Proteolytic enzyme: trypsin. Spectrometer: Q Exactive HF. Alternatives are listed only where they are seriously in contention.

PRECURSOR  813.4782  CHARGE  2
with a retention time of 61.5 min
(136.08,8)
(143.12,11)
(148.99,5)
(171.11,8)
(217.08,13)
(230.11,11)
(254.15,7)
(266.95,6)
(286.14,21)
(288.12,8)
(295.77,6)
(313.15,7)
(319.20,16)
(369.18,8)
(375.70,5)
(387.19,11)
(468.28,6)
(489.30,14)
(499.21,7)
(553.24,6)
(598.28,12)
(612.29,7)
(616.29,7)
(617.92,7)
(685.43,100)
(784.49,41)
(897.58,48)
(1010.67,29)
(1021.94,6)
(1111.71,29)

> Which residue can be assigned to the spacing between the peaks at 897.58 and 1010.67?
A residue mass of 113.08, that of leucine or isoleucine (L/I), matches the observed gap of 113.09.

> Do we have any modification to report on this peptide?
Nope.

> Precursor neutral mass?
1624.942 Da [(m/z − 1.00728) × 2].

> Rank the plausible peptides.
VADTQTIIVPVGITAK
Conf.: 0.99

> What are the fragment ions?
y3 319.20, y5 489.30, y7 685.43, y8 784.49, y9 897.58, y10 1010.67, y11 1111.71, b2 171.11, b3 286.14, b4 387.19, b6 616.29, b4-H2O 369.18, b6-H2O 598.28, a2 143.12, internal-DT 217.08, internal-TQ 230.11, internal-PVG 254.15, internal-ADT 288.12